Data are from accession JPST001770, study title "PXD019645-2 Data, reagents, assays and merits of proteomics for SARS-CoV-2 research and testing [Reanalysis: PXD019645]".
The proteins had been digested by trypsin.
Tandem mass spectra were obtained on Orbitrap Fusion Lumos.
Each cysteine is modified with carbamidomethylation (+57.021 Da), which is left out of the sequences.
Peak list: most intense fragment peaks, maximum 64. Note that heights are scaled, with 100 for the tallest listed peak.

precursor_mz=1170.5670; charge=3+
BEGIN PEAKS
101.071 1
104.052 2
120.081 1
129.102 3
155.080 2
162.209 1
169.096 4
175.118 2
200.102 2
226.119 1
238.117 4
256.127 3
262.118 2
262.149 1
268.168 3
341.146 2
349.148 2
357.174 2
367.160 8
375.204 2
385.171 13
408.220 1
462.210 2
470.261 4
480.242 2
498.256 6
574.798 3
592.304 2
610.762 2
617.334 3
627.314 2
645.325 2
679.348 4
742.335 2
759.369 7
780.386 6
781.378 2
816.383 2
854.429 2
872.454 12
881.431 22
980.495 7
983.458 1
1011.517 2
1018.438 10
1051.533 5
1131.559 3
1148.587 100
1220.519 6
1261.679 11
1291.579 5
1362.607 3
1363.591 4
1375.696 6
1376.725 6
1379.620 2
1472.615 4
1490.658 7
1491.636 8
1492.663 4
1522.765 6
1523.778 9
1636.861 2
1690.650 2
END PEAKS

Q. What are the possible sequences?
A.
  KLNSSGGGDSDMAAAQPGTEIFNLPAVTTSGSVSSR (98%)

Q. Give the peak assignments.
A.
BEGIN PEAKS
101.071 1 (immonium Q)
104.052 2 (immonium M)
120.081 1 (immonium F)
129.102 3 (none)
155.080 2 (int PG)
162.209 1 (none)
169.096 4 (int PA)
175.118 2 (y1)
200.102 2 (int AQ)
226.119 1 (int QP)
238.117 4 (int PGT-H2O)
256.127 3 (int PGT)
262.118 2 (int FN)
262.149 1 (y2)
268.168 3 (int PAV)
341.146 2 (none)
349.148 2 (none)
357.174 2 (none)
367.160 8 (none)
375.204 2 (int IFN)
385.171 13 (int PGTE)
408.220 1 (none)
462.210 2 (none)
470.261 4 (int PAVTT)
480.242 2 (none)
498.256 6 (int PGTEI)
574.798 3 (y12 2+)
592.304 2 (y6)
610.762 2 (b13 2+)
617.334 3 (none)
627.314 2 (b7-NH3)
645.325 2 (int PGTEIF)
679.348 4 (y7)
742.335 2 (none)
759.369 7 (none)
780.386 6 (y8)
781.378 2 (none)
816.383 2 (b9)
854.429 2 (none)
872.454 12 (none)
881.431 22 (y9)
980.495 7 (y10)
983.458 1 (none)
1011.517 2 (none)
1018.438 10 (b11)
1051.533 5 (y11)
1131.559 3 (y12-NH3)
1148.587 100 (y12)
1220.519 6 (b13)
1261.679 11 (y13)
1291.579 5 (b14)
1362.607 3 (b15)
1363.591 4 (none)
1375.696 6 (y14)
1376.725 6 (none)
1379.620 2 (none)
1472.615 4 (b16-H2O)
1490.658 7 (b16)
1491.636 8 (none)
1492.663 4 (none)
1522.765 6 (y15)
1523.778 9 (y15 13C)
1636.861 2 (none)
1690.650 2 (none)
END PEAKS